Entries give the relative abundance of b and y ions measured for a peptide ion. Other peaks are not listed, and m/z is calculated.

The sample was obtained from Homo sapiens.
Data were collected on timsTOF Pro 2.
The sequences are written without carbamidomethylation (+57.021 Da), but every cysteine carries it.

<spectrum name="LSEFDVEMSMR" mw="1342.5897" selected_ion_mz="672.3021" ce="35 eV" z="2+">
<mz>330.166 393.191 524.232 592.261 653.275 752.343 867.370 1014.438 1143.481 1230.513</mz>
<intensity>18 11 62 40 45 100 44 71 61 59</intensity>
<label>"b3" "y3" "y4" "b5" "y5" "y6" "y7" "y8" "y9" "y10"</label>
</spectrum>

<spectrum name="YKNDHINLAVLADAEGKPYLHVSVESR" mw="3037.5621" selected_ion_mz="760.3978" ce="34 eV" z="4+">
<mz>443.214 490.262 499.756 535.275 577.294 584.809 593.814 641.351 658.294 676.362 676.870 686.373 771.378 813.421 879.444 885.421 926.505 926.981 935.987 1021.039 1069.542 1113.581 1168.611 1186.621</mz>
<intensity>27 7 18 38 98 100 55 59 24 22 7 20 48 40 64 18 26 34 14 8 9 7 21 24</intensity>
<label>"b7++" "y4" "b8++" "b9++" "y5" "b10++" "y10++" "b11++" "b5" "y6" "b12++" "y12++" "b6" "y7" "y16++" "b7" "y8" "b17++" "y17++" "y19++" "b9" "b20++" "b10" "y10"</label>
</spectrum>

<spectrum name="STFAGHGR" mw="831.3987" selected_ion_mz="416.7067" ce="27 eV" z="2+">
<mz>232.140 369.199 426.221 497.258 644.326</mz>
<intensity>41 59 81 100 78</intensity>
<label>"y2" "y3" "y4" "y5" "y6"</label>
</spectrum>

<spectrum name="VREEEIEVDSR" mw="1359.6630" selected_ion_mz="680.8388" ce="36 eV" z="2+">
<mz>262.151 476.246 514.262 605.289 643.305 718.373 756.389 847.416 885.431 984.500 1099.527 1105.501</mz>
<intensity>100 60 21 21 25 8 6 34 27 27 47 6</intensity>
<label>"y2" "y4" "b4" "y5" "b5" "y6" "b6" "y7" "b7" "b8" "b9" "y9"</label>
</spectrum>

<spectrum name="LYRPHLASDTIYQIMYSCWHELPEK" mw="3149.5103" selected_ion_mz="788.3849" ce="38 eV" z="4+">
<mz>276.155 277.155 334.187 373.208 390.729 426.248 433.256 469.764 486.292 527.277 549.755 577.801 593.271 615.335 634.343 667.367 674.803 715.875 740.323 752.394 779.904 780.452 796.865 836.446 938.473 938.521 942.426 1053.548 1098.504 1154.595 1185.536 1267.679 1348.599 1389.662 1479.640</mz>
<intensity>21 9 36 58 42 34 47 24 25 100 24 69 24 25 36 69 30 36 32 10 47 18 52 24 8 25 30 44 9 12 19 17 26 42 29</intensity>
<label>"y2" "b2" "b5++" "y3" "b6++" "b7++" "b3" "b8++" "y4" "b9++" "y8++" "b10++" "y9++" "y5" "b11++" "b5" "y10++" "b12++" "y11++" "y6" "b13++" "b6" "y12++" "b14++" "y7" "b8" "y14++" "b9" "y8" "b10" "y9" "b11" "y10" "b22++" "y11"</label>
</spectrum>

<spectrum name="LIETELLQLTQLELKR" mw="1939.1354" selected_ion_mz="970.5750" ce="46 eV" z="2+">
<mz>416.298 545.341 586.308 658.425 699.392 786.483 887.531 1000.615 1128.674 1241.758 1354.842 1483.884</mz>
<intensity>14 100 18 60 67 92 19 35 36 15 35 49</intensity>
<label>"y3" "y4" "b5" "y5" "b6" "y6" "y7" "y8" "y9" "y10" "y11" "y12"</label>
</spectrum>

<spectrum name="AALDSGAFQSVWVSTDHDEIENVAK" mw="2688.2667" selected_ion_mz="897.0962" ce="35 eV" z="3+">
<mz>256.166 317.218 371.193 431.261 458.225 459.232 515.246 527.762 560.304 585.275 586.283 673.388 679.315 728.849 733.352 802.430 821.889 871.423 914.939 978.969 1047.510 1052.503 1088.021 1116.532 1160.048 1217.562 1233.590 1236.569 1270.591 1272.088 1274.104 1332.658 1357.623 1456.691 1642.771</mz>
<intensity>12 12 64 30 30 20 41 30 5 22 14 30 56 12 18 13 23 30 17 22 11 100 40 39 48 36 38 28 6 12 23 26 5 17 5</intensity>
<label>"b3" "y3" "b4" "y4" "b5" "y8++" "b6" "y9++" "y5" "y10++" "b7" "y6" "y12++" "y13++" "b8" "y7" "y14++" "y15++" "y16++" "y17++" "b11" "y18++" "y19++" "y20++" "y21++" "y22++" "b12" "b23++" "y11" "b24++" "y23++" "b13" "y12" "y13" "y14"</label>
</spectrum>

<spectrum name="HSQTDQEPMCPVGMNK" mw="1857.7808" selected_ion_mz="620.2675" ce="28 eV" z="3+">
<mz>261.156 323.173 349.149 353.157 392.196 403.188 413.670 449.218 454.204 462.196 517.235 527.717 548.286 569.231 645.339 697.290 734.303 805.370 826.333 936.410 1033.463 1054.426 1162.505 1214.457 1467.599</mz>
<intensity>32 38 25 22 11 26 12 49 22 24 100 30 33 72 80 32 26 36 62 5 60 13 14 6 5</intensity>
<label>"y2" "y6++" "b6++" "b3" "y3" "y7++" "b7++" "y4" "b4" "b8++" "y9++" "b9++" "y5" "b5" "y6" "b6" "b13++" "y7" "b7" "y8" "y9" "b9" "y10" "b10" "b13"</label>
</spectrum>